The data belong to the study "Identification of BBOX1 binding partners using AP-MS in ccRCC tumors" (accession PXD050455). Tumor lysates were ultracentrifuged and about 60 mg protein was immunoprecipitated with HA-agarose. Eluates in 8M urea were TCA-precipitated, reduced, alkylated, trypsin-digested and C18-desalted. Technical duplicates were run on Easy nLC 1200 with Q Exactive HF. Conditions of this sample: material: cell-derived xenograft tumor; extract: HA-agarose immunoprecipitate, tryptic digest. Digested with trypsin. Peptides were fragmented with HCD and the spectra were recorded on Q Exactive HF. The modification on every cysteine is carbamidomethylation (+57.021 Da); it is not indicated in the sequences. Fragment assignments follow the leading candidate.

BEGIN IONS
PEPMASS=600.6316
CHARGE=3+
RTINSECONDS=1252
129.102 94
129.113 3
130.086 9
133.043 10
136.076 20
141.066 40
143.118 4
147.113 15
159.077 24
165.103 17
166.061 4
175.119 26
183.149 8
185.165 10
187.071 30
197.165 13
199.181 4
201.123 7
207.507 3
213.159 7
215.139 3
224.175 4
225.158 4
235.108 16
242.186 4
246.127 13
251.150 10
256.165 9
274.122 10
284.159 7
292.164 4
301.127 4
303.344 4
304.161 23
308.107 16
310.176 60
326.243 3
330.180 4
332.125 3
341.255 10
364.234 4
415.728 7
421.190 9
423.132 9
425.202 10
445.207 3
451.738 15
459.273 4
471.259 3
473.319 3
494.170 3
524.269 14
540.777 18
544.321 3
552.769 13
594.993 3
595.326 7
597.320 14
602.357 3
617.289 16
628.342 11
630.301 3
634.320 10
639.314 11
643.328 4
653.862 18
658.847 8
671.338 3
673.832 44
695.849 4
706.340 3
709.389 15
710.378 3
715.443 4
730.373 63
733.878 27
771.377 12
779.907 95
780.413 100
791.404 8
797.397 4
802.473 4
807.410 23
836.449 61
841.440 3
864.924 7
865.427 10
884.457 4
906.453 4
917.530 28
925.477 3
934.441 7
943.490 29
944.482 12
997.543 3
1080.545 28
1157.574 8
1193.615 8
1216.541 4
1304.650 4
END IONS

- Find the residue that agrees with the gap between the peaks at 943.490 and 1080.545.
  The residue mass of histidine (H) is 137.059, which matches the gap of 137.055.

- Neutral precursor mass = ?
  Evaluating 3 × (m/z − 1.00728) gives 1798.873 Da.

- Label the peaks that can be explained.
  - 147.113: y1+ +K
- 310.176: y2+ +Y
- 425.202: y3+ +D
- 524.269: y4+ +V
- 709.389: y6+ +GK
- 943.490: y8+ +YA
- 1080.545: y9+ +H
- 540.777: y9++
- 597.320: y10++ +I
- 653.862: y11++ +I
- 733.878: y12++ +C
- 807.410: y13++ +F
- 864.924: y14++ +D
- 187.071: b2+ +AD
- 494.170: b4+ +FC
- 129.102: y1-H2O+
- 130.086: y1-NH3+
- 292.164: y2-H2O+
- 925.477: y8-H2O+
- 630.301: b11-NH3++
- 159.077: a2+
- 364.234: IIH internal
- 421.190: FCI internal
- 423.132: DFC internal
- 133.043: Imm-C(cam)
- 136.076: Imm-Y
- 865.427: y14++ isotope

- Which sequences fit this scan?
  1. ADFCIIHYAGKVDYK (very strong, 99%)